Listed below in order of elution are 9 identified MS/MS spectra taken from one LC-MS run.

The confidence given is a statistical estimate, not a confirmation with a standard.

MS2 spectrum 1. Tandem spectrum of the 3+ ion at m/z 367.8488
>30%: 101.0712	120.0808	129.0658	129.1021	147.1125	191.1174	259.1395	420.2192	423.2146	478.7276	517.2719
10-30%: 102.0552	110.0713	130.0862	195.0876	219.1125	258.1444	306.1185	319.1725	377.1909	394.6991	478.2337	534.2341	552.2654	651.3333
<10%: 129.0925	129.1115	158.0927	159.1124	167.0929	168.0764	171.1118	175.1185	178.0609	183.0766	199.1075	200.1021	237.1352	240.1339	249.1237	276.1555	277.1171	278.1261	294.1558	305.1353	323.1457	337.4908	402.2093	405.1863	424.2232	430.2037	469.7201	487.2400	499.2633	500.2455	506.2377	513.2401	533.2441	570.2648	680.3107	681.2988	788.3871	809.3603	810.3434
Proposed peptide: GAQGHVEFEK
How sure: 0.99
PTMs: none; Precursor mass error: -0.5 ppm
Fragment annotation:
101.0712: a2
120.0808: immonium F
478.7276: y8-NH3++
129.0658: b2
147.1125: y1
129.1021: y1-H2O
423.2146: y7++
130.0862: y1-NH3
478.2337: y8-H2O++
552.2654: y4
110.0713: immonium H
651.3333: y5
394.6991: y6++
195.0876: internal GH
258.1444: y2-H2O
102.0552: immonium E
405.1863: b8-NH3++
276.1555: y2
167.0929: internal GH-CO
200.1021: internal AQ
323.1457: internal QGH
487.2400: y8++
237.1352: internal HV
294.1558: internal GHV
533.2441: b6-NH3
788.3871: y6
249.1237: internal EF-CO
277.1171: internal EF
809.3603: b8-NH3

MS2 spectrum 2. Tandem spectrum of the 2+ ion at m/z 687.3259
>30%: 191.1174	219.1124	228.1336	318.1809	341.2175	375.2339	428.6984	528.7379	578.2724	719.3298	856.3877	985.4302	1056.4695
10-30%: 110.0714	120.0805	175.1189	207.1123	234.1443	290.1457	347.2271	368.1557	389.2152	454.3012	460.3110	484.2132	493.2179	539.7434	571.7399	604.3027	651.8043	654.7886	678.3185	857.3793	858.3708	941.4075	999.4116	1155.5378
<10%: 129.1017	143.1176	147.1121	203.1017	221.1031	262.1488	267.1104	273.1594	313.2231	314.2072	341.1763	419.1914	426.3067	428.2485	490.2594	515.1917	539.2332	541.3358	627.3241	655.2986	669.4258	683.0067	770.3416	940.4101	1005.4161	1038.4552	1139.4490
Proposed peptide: AFVAEHDNDLSR
How sure: 0.99
PTMs: none; Precursor mass error: +0.1 ppm
Fragment annotation:
219.1124: b2
1056.4695: y9
856.3877: y7
578.2724: y10++
528.7379: y9++
191.1174: a2
318.1809: b3
719.3298: y6
985.4302: y8
428.6984: y7++
375.2339: y3
175.1189: y1
110.0714: immonium H
604.3027: y5
120.0805: immonium F
1155.5378: y10
651.8043: y11++
493.2179: y8++
678.3185: precursor-H2O++
999.4116: b9
389.2152: b4
484.2132: y8-H2O++
262.1488: y2
1038.4552: y9-H2O
490.2594: y4
267.1104: internal EH
770.3416: b7

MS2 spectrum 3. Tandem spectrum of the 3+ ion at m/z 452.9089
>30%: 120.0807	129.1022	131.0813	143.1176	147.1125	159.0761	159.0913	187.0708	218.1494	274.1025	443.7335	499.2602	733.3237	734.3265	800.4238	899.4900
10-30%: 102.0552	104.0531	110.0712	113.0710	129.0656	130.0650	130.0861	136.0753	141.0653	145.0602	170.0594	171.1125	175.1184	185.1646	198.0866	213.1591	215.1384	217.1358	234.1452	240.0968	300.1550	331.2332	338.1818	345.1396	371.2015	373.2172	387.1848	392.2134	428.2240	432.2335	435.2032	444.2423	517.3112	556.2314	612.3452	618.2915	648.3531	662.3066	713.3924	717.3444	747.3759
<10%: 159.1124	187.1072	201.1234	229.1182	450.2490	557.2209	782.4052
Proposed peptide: ASGEIVSTLAGHSK
How sure: 0.99
PTMs: none; Precursor mass error: +0.3 ppm
Fragment annotation:
800.4238: y8
499.2602: y5
129.1022: y1-H2O
131.0813: a2
147.1125: y1
899.4900: y9
159.0761: b2
274.1025: internal SGE
612.3452: y6
428.2240: y4
300.1550: internal GEI
713.3924: y7
130.0861: y1-NH3
102.0552: immonium E
234.1452: y2
371.2015: y3
387.1848: internal SGEI
110.0712: immonium H
141.0653: b2-H2O
345.1396: b4
198.0866: b3-H2O
450.2490: y9++

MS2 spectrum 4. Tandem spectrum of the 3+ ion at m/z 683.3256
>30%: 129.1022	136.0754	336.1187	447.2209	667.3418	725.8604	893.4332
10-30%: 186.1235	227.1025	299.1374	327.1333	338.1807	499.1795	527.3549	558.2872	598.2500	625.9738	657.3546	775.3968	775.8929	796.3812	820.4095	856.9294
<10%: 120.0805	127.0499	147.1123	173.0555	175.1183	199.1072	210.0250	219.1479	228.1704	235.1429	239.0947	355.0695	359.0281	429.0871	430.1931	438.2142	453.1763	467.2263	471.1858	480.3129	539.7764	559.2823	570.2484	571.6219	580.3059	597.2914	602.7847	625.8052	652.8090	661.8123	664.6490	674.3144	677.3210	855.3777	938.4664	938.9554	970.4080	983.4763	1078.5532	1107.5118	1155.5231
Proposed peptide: GDYYVKEDGKPESLEYR
How sure: 0.99
PTMs: none; Precursor mass error: +0.7 ppm
Fragment annotation:
136.0754: immonium Y
893.4332: y7
447.2209: y7++
725.8604: y12++
336.1187: b3
667.3418: y5
338.1807: y2
796.3812: y6
775.8929: y13++ M+1
775.3968: y13++
856.9294: y14++
625.9738: y15+++
227.1025: internal PE
499.1795: b4
299.1374: internal YY-CO
186.1235: internal GK
598.2500: b5
327.1333: internal YY
175.1183: y1
199.1072: internal PE-CO
970.4080: b8
1155.5231: b10
438.2142: y7-H2O++
173.0555: b2
661.8123: y11++
471.1858: a4
938.4664: y15++
580.3059: y4
539.7764: y9++
1078.5532: y9
467.2263: y3
228.1704: internal VK
597.2914: y10++
571.6219: y14+++
652.8090: y11-H2O++
677.3210: precursor-H2O+++
855.3777: b7
430.1931: internal KEDG

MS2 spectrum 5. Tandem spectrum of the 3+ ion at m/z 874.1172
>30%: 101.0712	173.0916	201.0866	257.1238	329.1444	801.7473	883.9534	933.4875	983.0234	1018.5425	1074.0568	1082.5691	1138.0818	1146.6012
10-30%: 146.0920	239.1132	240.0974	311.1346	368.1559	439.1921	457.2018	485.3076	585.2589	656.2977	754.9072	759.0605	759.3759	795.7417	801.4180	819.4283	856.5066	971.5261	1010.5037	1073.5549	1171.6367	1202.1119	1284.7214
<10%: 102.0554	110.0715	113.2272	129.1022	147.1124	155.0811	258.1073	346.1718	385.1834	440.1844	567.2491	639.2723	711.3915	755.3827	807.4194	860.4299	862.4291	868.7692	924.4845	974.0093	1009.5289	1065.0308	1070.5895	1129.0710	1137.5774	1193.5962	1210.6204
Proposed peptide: AEQQQAVVEESHLTVDTNRPAAVK
How sure: 0.99
PTMs: none; Precursor mass error: +1.7 ppm
Fragment annotation:
933.4875: y17++
1018.5425: y19++
983.0234: y18++
1082.5691: y20++
201.0866: b2
101.0712: immonium Q
883.9534: y16++
1146.6012: y21++
257.1238: internal QQ
329.1444: b3
1074.0568: y20-NH3++
173.0916: a2
1138.0818: y21-NH3++
1171.6367: y11
240.0974: internal EQ-H2O
457.2018: b4
1202.1119: y22-NH3++
856.5066: y8
439.1921: b4-H2O
819.4283: y15++
971.5261: y9
656.2977: b6
1284.7214: y12
585.2589: b5
311.1346: b3-H2O
485.3076: y5
1073.5549: y20-H2O++
754.9072: y14++
711.3915: y13++
1070.5895: y10
1210.6204: y22++
258.1073: internal EQ
639.2723: b6-NH3
102.0554: immonium E
147.1124: y1
385.1834: internal QQQ
1137.5774: y21-H2O++
974.0093: y18-H2O++
807.4194: y22+++
110.0715: immonium H
129.1022: y1-H2O
1009.5289: y19-H2O++
924.4845: y17-H2O++
567.2491: b5-H2O

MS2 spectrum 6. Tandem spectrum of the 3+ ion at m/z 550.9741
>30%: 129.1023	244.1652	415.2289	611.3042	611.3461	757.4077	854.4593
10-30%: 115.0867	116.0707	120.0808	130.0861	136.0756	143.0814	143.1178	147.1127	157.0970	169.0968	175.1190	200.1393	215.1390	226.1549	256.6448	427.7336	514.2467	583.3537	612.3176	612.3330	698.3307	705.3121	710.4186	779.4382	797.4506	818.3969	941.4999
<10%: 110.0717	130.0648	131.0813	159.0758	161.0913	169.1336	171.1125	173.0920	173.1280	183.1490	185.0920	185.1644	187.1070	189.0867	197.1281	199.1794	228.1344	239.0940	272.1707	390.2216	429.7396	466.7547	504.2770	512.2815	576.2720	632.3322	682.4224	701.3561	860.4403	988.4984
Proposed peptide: KGSAAPVVSPPTSLDPK
How sure: 0.99
PTMs: none; Precursor mass error: +1.0 ppm
Fragment annotation:
244.1652: y2
611.3042: internal PPTSLD
611.3461: b7
854.4593: y8
757.4077: y7
415.2289: b5
129.1023: y1-H2O
710.4186: b8
514.2467: internal PTSLD
797.4506: b9
427.7336: y8++
147.1127: y1
256.6448: b6++
941.4999: y9
157.0970: internal SP-CO
226.1549: y2-H2O
143.0814: internal AA
169.0968: b2-NH3
130.0861: y1-NH3
779.4382: b9-H2O
115.0867: internal AA-CO
583.3537: a7
185.0920: internal SP
197.1281: internal PV
512.2815: b6
161.0913: internal TS-CO
187.1070: internal VS
169.1336: internal PV-CO
189.0867: internal TS
131.0813: internal SA-CO
390.2216: b9-H2O++
682.4224: a8
159.0758: internal SA
Likely co-fragmented peptide: LGIIEDATNR (2+, m/z 551.30): b2 171.1125, y1 175.1190, y5 576.2720, y6 705.3121, y7 818.3969, y9 988.4984

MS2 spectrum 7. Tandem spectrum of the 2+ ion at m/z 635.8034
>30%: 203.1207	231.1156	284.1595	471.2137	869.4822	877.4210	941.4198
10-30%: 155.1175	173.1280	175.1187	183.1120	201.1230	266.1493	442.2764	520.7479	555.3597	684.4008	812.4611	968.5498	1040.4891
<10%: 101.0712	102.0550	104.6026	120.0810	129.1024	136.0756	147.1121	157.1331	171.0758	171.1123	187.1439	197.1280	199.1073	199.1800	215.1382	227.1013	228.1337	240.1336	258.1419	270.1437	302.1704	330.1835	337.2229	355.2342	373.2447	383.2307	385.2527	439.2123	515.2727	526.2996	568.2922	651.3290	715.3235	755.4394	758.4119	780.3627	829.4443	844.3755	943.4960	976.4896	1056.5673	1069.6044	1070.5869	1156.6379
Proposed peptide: VMVPEM(ox)MYVR
How sure: 0.95
PTMs: oxidation on M6; Precursor mass error: +0.2 ppm
Fragment annotation:
231.1156: b2
471.2137: y7++
941.4198: y7
203.1207: a2
877.4210: y7-CH4SO
175.1187: y1
1040.4891: y8
520.7479: y8++
976.4896: y8-CH4SO
439.2123: y7-CH4SO++
715.3235: y5
844.3755: y6
136.0756: immonium Y
651.3290: y5-CH4SO
568.2922: y4
330.1835: b3
102.0550: immonium E
Likely co-fragmented peptide: LSTVGGAEIGPLR (2+, m/z 635.36): b2 201.1230, b3 302.1704, y3 385.2527, y4 442.2764, y5 555.3597, y6 684.4008, y7 755.4394, y8 812.4611, y9 869.4822, y10 968.5498, y11 1069.6044

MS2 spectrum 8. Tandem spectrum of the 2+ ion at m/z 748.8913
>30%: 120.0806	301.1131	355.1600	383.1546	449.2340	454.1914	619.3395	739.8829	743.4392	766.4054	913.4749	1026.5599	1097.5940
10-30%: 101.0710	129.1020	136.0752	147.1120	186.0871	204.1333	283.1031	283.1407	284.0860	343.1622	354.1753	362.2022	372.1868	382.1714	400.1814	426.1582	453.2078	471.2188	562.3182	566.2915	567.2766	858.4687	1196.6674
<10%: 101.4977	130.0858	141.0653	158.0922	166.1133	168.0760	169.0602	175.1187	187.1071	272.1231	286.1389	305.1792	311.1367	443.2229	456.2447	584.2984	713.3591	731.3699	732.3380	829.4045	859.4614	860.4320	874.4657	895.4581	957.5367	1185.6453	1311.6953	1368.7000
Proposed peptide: QGDVALFFGLSGTGK
How sure: 0.99
PTMs: none; Precursor mass error: +0.6 ppm
Fragment annotation:
913.4749: y9
739.8829: precursor-H2O++
766.4054: y8
1097.5940: y11
1026.5599: y10
454.1914: b5-NH3
383.1546: b4-NH3
619.3395: y7
301.1131: b3
449.2340: y5
120.0806: immonium F
362.2022: y4
283.1031: b3-H2O
284.0860: b3-NH3
186.0871: b2
101.0710: a1
567.2766: b6-NH3
382.1714: b4-H2O
204.1333: y2
566.2915: b6-H2O
453.2078: b5-H2O
562.3182: y6
372.1868: a4
1196.6674: y12
129.1020: y1-H2O
343.1622: internal GDVA
471.2188: b5
400.1814: b4
147.1120: y1
305.1792: y3
1311.6953: y13
1368.7000: y14
713.3591: b7-H2O
731.3699: b7
272.1231: internal GDV
187.1071: y2-NH3
584.2984: b6
168.0760: b2-H2O
443.2229: a5
895.4581: y9-H2O
169.0602: b2-NH3
860.4320: b8-H2O
130.0858: y1-NH3
286.1389: internal DVA
158.0922: a2

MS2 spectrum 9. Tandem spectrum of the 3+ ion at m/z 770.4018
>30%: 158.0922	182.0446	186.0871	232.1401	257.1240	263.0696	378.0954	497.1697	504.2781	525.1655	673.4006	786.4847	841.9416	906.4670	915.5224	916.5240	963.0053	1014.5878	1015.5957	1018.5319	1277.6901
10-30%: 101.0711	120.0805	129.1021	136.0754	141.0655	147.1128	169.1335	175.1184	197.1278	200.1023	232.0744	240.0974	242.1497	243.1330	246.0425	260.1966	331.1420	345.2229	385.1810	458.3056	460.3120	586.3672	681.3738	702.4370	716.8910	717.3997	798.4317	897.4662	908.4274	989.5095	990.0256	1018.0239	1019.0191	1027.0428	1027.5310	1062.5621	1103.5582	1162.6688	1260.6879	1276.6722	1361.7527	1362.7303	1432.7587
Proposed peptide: NAAQLESYATTEEAKIESLIK
How sure: 0.99
PTMs: none; Precursor mass error: +1.6 ppm
Fragment annotation:
186.0871: b2
158.0922: a2
963.0053: y17++
906.4670: y16++
257.1240: b3
841.9416: y15++
1018.5319: y18-NH3++
147.1128: y1
136.0754: immonium Y
798.4317: y14++
1361.7527: y12
1062.5621: y19++
1027.0428: y18++
129.1021: y1-H2O
240.0974: b3-NH3
681.3738: y12++
1018.0239: y18-H2O++
385.1810: b4
260.1966: y2
101.0711: immonium Q
716.8910: y13++
1260.6879: y11
460.3120: y4
897.4662: y16-H2O++
702.4370: y6
Likely co-fragmented peptide: DM(ox)DFVELSQLIGR (2+, m/z 769.88): y1 175.1184, y2 232.1401, b2 263.0696, y3 345.2229, b3 378.0954, y4 458.3056, b4 525.1655, y5 586.3672, y6 673.4006, y7 786.4847, y8 915.5224, y9 1014.5878

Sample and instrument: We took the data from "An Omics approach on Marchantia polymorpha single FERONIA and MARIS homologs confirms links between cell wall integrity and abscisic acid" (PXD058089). The sample is from Marchantia polymorpha. The digesting enzyme was trypsin. Fragmentation was carried out by HCD, with Q Exactive Plus as the instrument.